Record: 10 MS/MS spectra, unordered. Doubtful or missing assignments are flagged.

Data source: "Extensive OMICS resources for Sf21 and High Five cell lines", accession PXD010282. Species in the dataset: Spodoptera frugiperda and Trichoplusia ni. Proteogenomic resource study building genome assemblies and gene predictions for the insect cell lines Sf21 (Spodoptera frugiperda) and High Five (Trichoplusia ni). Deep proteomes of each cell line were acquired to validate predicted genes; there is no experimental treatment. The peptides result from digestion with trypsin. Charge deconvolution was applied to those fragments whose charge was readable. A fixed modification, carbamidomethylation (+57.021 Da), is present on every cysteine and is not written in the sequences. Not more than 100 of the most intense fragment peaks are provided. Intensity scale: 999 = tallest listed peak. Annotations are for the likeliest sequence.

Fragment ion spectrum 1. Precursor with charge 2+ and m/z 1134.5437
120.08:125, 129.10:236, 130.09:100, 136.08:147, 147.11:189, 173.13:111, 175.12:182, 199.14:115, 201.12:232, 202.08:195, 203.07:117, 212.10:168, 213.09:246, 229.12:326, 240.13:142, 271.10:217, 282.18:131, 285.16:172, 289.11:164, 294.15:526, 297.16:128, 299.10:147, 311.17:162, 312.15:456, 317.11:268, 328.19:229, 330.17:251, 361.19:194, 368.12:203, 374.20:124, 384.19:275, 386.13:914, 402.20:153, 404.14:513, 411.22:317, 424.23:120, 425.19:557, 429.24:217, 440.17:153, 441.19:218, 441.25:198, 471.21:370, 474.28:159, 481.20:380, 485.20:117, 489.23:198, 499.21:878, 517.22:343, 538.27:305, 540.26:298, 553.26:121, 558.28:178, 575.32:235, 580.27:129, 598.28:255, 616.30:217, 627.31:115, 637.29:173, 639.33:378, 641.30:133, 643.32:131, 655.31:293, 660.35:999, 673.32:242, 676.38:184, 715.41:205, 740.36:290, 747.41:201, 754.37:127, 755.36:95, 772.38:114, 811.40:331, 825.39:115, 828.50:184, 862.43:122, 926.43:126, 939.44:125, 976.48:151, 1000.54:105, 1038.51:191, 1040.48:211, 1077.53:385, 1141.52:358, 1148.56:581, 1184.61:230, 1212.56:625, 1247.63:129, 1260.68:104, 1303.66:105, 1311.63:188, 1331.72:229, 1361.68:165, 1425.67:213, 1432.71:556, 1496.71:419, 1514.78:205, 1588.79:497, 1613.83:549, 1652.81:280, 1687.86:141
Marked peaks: no assignments
Candidates: not identified

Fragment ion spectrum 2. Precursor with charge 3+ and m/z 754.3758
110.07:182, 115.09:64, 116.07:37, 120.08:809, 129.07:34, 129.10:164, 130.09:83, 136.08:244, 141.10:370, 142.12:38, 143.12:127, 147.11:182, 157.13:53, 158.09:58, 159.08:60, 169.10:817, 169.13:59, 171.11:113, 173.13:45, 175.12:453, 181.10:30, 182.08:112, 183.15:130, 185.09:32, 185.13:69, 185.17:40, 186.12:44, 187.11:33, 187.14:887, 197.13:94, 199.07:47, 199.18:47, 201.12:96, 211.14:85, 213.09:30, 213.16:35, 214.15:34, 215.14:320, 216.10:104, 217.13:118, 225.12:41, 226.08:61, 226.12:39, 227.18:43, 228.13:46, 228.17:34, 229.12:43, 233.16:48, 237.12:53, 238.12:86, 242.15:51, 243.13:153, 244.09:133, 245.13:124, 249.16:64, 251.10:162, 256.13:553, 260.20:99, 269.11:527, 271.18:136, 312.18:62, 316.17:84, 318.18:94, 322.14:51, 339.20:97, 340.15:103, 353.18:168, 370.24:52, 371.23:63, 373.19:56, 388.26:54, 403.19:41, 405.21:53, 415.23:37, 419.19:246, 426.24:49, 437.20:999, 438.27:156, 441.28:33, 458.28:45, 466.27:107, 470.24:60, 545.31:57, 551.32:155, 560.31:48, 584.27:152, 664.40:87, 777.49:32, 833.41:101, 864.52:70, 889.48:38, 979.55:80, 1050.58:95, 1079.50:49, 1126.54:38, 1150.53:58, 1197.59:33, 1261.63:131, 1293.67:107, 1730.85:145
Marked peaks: no assignments
Candidates: unknown

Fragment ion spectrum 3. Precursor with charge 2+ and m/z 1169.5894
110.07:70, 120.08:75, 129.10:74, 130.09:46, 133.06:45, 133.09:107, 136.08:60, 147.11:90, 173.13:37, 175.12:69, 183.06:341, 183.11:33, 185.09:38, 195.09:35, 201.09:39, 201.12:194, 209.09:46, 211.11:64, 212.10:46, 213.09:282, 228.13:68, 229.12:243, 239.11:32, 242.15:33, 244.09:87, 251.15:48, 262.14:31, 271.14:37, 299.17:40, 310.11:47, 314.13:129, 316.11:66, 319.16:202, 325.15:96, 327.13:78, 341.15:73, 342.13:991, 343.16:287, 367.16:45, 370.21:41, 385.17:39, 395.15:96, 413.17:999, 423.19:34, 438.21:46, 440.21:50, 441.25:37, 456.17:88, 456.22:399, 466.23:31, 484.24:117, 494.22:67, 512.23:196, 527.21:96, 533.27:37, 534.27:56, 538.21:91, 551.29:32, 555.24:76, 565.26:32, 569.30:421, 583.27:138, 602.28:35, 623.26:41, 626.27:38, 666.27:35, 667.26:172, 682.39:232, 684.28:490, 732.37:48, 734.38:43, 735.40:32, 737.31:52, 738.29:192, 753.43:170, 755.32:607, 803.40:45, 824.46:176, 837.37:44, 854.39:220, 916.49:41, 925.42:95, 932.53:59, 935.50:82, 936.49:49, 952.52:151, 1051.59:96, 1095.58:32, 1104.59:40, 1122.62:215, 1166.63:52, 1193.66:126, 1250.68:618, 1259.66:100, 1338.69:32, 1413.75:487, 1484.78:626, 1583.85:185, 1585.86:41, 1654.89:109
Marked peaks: no assignments
Candidates: no confident match

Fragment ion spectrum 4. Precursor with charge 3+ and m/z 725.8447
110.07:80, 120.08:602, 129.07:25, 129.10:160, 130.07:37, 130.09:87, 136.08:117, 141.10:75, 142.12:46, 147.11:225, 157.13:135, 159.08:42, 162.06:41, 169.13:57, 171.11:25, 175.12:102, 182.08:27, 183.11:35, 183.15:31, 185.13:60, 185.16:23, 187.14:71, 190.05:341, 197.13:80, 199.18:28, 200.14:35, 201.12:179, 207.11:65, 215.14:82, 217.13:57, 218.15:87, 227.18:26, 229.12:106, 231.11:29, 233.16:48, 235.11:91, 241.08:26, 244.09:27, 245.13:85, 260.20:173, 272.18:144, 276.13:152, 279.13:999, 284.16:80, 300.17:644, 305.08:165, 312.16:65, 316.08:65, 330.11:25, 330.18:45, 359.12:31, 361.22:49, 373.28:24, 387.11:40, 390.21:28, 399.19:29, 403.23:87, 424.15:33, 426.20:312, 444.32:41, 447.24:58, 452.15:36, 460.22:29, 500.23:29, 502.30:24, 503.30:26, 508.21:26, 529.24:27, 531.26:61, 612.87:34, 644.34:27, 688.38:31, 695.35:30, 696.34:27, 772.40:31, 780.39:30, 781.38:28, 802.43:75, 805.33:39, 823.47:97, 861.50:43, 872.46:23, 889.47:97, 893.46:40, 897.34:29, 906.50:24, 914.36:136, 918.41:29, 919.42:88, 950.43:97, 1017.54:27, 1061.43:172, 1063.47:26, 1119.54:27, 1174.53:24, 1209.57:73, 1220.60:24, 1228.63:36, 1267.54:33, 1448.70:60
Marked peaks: no assignments
Candidates: no peptide assigned

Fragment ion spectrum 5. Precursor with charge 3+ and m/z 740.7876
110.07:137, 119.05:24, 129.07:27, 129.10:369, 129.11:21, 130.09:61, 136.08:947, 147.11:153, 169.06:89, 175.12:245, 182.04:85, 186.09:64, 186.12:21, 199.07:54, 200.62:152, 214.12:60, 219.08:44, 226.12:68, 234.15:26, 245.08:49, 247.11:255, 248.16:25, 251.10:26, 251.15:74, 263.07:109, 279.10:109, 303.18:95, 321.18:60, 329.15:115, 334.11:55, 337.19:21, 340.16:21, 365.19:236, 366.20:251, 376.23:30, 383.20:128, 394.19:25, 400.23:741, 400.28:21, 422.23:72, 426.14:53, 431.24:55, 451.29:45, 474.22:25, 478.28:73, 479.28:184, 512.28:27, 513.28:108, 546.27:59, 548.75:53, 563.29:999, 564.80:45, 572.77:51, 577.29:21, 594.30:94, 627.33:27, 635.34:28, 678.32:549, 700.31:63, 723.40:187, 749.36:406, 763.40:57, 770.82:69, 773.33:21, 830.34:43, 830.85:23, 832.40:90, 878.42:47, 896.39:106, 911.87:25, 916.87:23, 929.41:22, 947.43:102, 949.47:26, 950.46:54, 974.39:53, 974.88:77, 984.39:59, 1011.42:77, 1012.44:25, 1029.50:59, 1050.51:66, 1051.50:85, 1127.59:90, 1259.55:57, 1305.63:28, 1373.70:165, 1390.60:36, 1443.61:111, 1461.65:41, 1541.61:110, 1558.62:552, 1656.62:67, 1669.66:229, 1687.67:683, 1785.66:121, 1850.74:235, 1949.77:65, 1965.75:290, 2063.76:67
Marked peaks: no assignments
Candidates: no reliable match

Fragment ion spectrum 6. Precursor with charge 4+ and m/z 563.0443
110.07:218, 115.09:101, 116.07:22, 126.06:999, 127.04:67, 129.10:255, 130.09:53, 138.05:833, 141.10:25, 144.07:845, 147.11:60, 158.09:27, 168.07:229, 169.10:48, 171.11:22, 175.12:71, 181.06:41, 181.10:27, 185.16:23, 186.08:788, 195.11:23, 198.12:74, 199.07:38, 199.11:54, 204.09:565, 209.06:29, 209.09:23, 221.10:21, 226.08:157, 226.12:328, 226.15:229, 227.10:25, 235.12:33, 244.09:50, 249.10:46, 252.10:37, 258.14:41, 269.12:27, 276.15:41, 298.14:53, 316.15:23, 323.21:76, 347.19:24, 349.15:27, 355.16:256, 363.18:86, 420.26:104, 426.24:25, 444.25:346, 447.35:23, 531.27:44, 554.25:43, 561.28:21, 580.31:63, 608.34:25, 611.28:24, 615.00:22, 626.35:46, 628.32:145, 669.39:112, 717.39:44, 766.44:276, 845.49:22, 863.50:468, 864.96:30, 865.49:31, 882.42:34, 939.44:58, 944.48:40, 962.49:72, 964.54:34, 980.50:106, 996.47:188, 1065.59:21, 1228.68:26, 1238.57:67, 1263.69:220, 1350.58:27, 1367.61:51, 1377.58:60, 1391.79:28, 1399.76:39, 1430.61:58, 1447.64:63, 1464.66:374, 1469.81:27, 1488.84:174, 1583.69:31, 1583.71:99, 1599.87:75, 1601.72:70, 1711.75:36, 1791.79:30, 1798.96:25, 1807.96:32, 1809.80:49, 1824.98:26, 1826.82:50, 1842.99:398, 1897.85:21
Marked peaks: no assignments
Candidates: unassigned

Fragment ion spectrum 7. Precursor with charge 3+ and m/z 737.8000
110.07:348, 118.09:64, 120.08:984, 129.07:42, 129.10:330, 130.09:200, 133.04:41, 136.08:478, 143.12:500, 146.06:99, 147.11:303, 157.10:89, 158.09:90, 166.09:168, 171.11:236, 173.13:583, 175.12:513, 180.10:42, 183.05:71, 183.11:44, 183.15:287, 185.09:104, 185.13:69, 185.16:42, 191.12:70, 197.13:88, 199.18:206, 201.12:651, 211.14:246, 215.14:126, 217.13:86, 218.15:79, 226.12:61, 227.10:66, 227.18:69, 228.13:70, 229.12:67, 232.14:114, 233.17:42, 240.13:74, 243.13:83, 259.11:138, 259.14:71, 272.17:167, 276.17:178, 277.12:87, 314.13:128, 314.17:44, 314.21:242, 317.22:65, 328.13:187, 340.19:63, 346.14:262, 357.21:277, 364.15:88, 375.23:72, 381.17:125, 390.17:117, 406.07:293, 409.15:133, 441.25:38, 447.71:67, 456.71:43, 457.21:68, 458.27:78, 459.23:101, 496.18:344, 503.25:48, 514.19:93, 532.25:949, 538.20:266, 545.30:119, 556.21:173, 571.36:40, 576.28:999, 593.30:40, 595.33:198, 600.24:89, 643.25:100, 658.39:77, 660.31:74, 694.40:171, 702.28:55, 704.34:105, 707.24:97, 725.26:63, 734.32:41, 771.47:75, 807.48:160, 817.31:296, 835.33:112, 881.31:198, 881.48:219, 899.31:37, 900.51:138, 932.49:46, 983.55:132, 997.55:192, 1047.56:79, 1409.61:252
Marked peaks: no assignments
Candidates: unidentified

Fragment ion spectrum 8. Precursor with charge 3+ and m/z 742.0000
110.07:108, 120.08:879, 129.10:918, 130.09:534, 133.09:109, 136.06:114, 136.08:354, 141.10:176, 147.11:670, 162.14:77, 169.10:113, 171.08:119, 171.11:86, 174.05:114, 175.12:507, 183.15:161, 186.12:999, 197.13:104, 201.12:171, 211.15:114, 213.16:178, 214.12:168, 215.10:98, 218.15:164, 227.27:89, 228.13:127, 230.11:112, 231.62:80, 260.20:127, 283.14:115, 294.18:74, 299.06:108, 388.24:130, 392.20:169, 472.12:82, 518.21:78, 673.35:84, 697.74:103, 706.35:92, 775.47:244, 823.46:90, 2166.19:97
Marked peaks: no assignments
Candidates: unassigned

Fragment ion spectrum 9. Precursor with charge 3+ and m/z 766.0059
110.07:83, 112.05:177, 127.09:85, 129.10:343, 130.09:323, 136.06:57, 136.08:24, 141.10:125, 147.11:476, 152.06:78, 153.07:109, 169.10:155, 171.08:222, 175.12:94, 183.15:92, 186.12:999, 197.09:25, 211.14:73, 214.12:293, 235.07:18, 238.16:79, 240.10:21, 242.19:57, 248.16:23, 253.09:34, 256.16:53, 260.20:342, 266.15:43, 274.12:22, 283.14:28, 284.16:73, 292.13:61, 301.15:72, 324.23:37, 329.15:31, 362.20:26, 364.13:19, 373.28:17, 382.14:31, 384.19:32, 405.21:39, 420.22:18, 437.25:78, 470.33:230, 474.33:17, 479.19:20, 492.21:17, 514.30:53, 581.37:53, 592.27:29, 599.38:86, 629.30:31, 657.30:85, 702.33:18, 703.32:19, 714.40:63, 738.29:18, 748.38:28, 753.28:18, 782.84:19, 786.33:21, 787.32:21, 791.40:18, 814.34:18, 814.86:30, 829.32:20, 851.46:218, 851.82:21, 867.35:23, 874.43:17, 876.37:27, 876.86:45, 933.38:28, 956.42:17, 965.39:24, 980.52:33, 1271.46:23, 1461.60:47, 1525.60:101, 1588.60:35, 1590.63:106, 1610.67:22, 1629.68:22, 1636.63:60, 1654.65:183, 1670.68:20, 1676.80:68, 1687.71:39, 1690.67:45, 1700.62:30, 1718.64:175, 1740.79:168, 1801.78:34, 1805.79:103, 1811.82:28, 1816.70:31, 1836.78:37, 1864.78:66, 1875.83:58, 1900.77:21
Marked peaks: no assignments
Candidates: unknown

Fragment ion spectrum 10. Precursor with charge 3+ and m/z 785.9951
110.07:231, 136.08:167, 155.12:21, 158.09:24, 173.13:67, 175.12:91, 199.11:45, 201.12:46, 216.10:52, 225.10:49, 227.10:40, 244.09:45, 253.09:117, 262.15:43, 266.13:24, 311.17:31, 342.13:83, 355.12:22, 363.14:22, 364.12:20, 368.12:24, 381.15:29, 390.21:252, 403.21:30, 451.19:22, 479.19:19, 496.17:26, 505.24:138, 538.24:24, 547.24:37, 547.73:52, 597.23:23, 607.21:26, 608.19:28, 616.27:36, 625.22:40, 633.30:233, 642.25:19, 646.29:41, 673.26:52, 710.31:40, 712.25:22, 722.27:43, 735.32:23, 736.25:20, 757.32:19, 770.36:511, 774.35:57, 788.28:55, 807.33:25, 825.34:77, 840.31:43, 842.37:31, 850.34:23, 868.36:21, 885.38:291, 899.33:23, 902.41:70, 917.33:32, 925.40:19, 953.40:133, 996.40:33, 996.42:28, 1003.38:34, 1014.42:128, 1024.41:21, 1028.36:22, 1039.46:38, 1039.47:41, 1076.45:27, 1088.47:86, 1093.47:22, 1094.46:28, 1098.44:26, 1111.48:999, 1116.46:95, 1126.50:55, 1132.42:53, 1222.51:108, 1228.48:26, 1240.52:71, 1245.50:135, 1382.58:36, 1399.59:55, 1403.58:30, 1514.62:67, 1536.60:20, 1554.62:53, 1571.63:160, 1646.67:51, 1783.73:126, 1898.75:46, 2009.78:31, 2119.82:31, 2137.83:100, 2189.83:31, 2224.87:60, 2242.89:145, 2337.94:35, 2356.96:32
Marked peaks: no assignments
Candidates: unidentified